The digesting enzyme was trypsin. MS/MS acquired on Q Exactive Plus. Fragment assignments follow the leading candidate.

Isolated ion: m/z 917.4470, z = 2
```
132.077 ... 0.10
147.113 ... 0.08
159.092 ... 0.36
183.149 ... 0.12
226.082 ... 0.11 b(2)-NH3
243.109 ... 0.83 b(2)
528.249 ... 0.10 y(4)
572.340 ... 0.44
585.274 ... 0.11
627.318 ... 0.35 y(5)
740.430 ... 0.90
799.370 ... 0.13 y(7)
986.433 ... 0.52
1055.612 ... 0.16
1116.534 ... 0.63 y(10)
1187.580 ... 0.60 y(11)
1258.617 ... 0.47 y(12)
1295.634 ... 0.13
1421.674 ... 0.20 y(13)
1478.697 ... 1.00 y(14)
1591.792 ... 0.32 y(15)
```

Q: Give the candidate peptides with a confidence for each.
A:
#1 NQIGYAAGFLGDVSHER | very high

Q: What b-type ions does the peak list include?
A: b2.

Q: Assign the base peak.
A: m/z 1478.697 is y(14): the last 14 residues (GYAAGFLGDVSHER), charge 1+.

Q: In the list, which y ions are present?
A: y4, y5, y7, y10, y11, y12, y13, y14 and y15.

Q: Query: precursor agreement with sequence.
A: The calculated value is m/z 917.4476, and the resulting error is -0.6 ppm.